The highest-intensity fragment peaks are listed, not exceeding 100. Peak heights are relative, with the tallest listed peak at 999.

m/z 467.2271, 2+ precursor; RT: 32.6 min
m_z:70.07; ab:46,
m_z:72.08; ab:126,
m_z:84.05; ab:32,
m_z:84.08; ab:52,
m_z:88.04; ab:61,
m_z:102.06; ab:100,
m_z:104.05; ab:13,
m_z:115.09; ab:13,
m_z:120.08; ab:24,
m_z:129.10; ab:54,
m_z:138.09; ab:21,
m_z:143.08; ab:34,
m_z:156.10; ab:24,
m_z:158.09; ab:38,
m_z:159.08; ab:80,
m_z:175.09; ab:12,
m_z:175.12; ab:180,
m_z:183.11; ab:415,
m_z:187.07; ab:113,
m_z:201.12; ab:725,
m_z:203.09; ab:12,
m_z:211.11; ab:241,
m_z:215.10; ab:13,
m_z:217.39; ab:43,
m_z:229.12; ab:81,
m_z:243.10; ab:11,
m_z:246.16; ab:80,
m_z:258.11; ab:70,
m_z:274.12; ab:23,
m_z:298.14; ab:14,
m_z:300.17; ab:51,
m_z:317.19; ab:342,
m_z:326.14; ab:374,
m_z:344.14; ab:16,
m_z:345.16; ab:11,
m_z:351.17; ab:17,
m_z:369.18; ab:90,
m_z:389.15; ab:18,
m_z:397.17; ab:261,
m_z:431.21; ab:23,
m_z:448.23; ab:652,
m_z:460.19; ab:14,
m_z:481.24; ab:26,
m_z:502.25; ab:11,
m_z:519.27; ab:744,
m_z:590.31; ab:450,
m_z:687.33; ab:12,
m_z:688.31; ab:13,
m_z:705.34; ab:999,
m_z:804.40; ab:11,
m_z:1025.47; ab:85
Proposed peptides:
  EVDAAMAAR (prob. 0.99)
Mods: none
Elemental formula: C37H64N12O14S
Precursor mass error: +1.2 ppm
Bonds covered: 8 of 8
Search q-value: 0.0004
Protein match: Heterogeneous nuclear ribonucleoproteins A2/B1 (HNRNPA2B1, P22626)
Residues: 74-82
Species: Homo sapiens
Observed mass: 932.440 Da
Peaks accounted for: 72.08 imm V, 84.05 imm E-H2O, 88.04 imm D, 102.06 a1, 104.05 imm M, 115.09 internal AA-CO, 143.08 internal AA, 158.09 y1-NH3, 159.08 internal DA-CO, 175.09 internal AM-CO, 175.12 y1, 187.07 internal DA, 201.12 a2, 203.09 internal AM, 211.11 b2-H2O, 215.10 internal VD, 229.12 b2, 246.16 y2, 258.11 internal DAA, 274.12 internal AAM, 300.17 y3-NH3, 317.19 y3, 326.14 b3-H2O, 344.14 b3, 389.15 internal DAAM, 397.17 b4-H2O, 431.21 y4-NH3, 448.23 y4, 502.25 y5-NH3, 519.27 y5, 590.31 y6, 687.33 y7-H2O, 688.31 y7-NH3, 705.34 y7, 804.40 y8

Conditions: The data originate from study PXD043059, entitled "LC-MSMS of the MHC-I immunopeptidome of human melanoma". Taxonomy: Homo sapiens. Recorded for this sample: extract: MHC class I immunoprecipitated peptides. The peptides went into the measurement without being digested by a protease. Instrument: orbitrap.